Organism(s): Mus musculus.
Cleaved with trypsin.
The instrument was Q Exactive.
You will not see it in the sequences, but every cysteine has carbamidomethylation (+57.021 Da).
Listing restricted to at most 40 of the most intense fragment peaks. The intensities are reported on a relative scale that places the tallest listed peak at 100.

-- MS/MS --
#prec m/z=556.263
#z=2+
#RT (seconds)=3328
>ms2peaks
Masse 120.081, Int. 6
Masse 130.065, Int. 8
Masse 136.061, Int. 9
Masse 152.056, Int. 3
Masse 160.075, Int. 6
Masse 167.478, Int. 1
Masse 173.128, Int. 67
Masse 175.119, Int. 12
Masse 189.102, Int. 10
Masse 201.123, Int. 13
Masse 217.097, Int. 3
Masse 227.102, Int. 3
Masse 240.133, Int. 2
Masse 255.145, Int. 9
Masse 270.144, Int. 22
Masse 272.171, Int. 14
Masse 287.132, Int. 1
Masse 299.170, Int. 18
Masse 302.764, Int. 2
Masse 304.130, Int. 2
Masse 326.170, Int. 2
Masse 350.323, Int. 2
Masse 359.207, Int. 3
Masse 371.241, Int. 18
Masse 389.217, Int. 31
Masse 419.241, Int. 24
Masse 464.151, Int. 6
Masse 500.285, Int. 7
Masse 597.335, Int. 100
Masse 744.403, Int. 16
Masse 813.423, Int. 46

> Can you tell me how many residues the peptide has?
It contains 9 residues.

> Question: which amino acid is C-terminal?
Arginine, written R.

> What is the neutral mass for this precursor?
Result 1110.511 Da; calc: (m/z − 1.00728) × 2.

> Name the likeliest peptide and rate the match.
1. SIS(+79.97)FPEVPR	very high, 99%

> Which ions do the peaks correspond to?
- F immonium, 120.081
- a2, 173.128
- y1, 175.119
- b2, 201.123
- int(PE), 227.102
- y2-NH3, 255.145
- b3-H3PO4, 270.144
- y2, 272.171
- y5^2, 299.170
- int(PEV), 326.170
- y3, 371.241
- y4, 500.285
- y5, 597.335
- y6, 744.403
- y7-H3PO4, 813.423

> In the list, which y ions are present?
y1, y2, y3, y4, y5 and y6.

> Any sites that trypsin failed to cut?
No missed cleavages.

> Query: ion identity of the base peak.
Peak at m/z 597.335, assigned y5: the last 5 residues (PEVPR), charge 1+.

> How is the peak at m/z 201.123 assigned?
The ion at m/z 201.123 is b2, corresponding to the first 2 residues (SI), charge 1+.